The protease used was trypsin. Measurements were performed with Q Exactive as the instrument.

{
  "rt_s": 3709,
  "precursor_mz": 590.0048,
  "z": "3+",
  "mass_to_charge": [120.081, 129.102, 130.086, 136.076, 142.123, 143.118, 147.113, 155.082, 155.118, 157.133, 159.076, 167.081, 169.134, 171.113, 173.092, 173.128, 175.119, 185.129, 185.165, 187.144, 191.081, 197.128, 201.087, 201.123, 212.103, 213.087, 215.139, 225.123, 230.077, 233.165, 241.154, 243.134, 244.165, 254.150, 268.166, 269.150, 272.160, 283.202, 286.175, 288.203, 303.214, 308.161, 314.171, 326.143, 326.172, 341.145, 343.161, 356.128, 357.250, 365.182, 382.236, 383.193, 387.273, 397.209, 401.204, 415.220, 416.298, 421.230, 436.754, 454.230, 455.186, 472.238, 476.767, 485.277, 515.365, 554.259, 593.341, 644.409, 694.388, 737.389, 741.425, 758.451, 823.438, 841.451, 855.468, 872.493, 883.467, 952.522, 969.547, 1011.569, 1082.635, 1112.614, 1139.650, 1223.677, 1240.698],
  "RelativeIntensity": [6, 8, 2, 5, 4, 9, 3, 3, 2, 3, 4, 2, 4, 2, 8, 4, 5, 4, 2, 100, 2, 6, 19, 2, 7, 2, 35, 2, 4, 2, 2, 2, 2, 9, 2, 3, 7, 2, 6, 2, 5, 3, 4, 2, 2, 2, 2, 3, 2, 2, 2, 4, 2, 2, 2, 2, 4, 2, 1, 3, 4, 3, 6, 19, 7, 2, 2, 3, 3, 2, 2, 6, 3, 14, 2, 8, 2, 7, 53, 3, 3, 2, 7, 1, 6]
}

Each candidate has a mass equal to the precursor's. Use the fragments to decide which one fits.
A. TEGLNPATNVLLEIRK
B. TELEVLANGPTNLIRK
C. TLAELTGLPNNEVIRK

Answer: C
Matched fragment ions of the b and y series: 5 for A, 3 for B and 16 for C.

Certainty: 99%
Peak identities: y1-H2O = 129.102, y1-NH3 = 130.086, internal GL-CO = 143.118, y1 = 147.113, internal LA-CO = 157.133, internal TG = 159.076, internal GL = 171.113, internal AE-CO = 173.092, internal LA = 185.129, a2 = 187.144, b2-H2O = 197.128, internal AE = 201.087, internal PN = 212.103, b2 = 215.139, internal EL-H2O = 225.123, internal EL = 243.134, internal LTG-H2O = 254.150, b3-H2O = 268.166, internal LTG = 272.160, b3 = 286.175, y2 = 303.214, internal LAE = 314.171, internal PNN = 326.143, internal NEV = 343.161, b4-H2O = 397.209, internal ELTG = 401.204, b4 = 415.220, y3 = 416.298, y7(2+) = 436.754, internal PNNE = 455.186, y8-NH3(2+) = 476.767, y8(2+) = 485.277, y4 = 515.365, internal PNNEV = 554.259, y5 = 644.409, y6-NH3 = 741.425, y6 = 758.451, y7-NH3 = 855.468, y7 = 872.493, y8-NH3 = 952.522, y8 = 969.547, y9 = 1082.635, y10 = 1139.650, y11-NH3 = 1223.677, y11 = 1240.698